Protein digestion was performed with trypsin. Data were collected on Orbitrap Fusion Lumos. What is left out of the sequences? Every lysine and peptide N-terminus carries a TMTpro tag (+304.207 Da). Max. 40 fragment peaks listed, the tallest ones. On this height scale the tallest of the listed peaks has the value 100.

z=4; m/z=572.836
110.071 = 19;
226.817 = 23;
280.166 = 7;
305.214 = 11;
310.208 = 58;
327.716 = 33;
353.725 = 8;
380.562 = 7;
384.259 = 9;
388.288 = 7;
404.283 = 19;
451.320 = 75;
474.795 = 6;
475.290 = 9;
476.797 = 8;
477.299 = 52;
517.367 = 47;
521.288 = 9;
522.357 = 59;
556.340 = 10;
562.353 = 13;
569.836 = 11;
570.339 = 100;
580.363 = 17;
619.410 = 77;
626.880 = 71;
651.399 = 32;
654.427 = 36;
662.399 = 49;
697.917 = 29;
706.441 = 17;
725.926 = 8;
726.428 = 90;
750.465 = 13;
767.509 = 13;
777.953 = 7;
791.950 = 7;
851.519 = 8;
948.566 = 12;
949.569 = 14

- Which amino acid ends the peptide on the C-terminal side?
  Lysine (K)

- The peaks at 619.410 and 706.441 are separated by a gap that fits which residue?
  The two peaks differ by 87.031; this matches serine (S), residue mass 87.032.

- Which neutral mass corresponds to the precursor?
  The expression (m/z − 1.00728) × 4 evaluates to 2287.315 Da.

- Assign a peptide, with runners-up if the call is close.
  TDKWLAAGMSPAK
Confidence: secure

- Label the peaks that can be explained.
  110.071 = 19 [unknown];
226.817 = 23 [unknown];
280.166 = 7 [unknown];
305.214 = 11 [intact tag];
310.208 = 58 [y3++];
327.716 = 33 [unknown];
353.725 = 8 [y4++];
380.562 = 7 [unknown];
384.259 = 9 [unknown];
388.288 = 7 [unknown];
404.283 = 19 [unknown];
451.320 = 75 [y1+];
474.795 = 6 [unknown];
475.290 = 9 [unknown];
476.797 = 8 [unknown];
477.299 = 52 [b3++];
517.367 = 47 [unknown];
521.288 = 9 [b2+];
522.357 = 59 [y2+];
556.340 = 10 [unknown];
562.353 = 13 [unknown];
569.836 = 11 [unknown];
570.339 = 100 [b4++];
580.363 = 17 [unknown];
619.410 = 77 [y3+];
626.880 = 71 [b5++];
651.399 = 32 [unknown];
654.427 = 36 [unknown];
662.399 = 49 [b6++];
697.917 = 29 [b7++];
706.441 = 17 [y4+];
725.926 = 8 [unknown];
726.428 = 90 [b8++];
750.465 = 13 [unknown];
767.509 = 13 [unknown];
777.953 = 7 [unknown];
791.950 = 7 [b9++];
851.519 = 8 [unknown];
948.566 = 12 [unknown];
949.569 = 14 [unknown]
Another precursor seems to contribute: VLHLPTVAEK (3+, m/z 572.36): 517.367 (b2+) | 580.363 (y2+) | 651.399 (y3+) | 654.427 (b3+) | 750.465 (y4+) | 767.509 (b4+) | 851.519 (y5+) | 948.566 (y6+)